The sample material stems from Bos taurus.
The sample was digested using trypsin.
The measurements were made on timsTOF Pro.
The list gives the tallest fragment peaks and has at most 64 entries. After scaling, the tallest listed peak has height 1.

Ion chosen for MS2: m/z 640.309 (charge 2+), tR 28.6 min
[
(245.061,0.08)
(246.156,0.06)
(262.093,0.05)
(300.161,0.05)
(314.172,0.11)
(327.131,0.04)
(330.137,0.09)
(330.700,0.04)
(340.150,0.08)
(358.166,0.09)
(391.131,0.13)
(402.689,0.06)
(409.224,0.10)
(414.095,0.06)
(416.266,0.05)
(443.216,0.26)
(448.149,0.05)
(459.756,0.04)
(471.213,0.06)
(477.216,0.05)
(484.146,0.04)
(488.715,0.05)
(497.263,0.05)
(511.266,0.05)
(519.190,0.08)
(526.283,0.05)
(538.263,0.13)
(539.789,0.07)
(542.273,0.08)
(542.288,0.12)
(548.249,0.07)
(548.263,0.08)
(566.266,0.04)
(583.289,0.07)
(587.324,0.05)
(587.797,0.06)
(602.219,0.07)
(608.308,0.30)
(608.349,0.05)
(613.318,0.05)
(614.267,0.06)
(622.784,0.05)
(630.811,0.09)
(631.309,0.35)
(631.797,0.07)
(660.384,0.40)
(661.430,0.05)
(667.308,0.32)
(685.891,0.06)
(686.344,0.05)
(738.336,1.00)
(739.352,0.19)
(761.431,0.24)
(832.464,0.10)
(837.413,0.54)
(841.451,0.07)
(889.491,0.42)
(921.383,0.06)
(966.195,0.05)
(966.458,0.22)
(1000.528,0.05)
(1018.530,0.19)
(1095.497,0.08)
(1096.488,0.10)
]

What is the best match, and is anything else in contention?
  NM[Oxidation]EGATPFAVAR, very strong

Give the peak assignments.
y2+ = 246.156, y4+ = 416.266, y6+ = 660.384, y6++ = 330.700, y7+ = 761.431, y8+ = 832.464, y9+ = 889.491, y10+ = 1018.530, y11++ = 583.289, b3+ = 391.131, b4+ = 448.149, b5+ = 519.190, y10-H2O+ = 1000.528, b2-NH3+ = 245.061, b3-CH4SO+ = 327.131, b6-H2O+ = 602.219, p-CH4SO++ = 608.308, p-H2O++ = 631.309, p-NH3++ = 631.797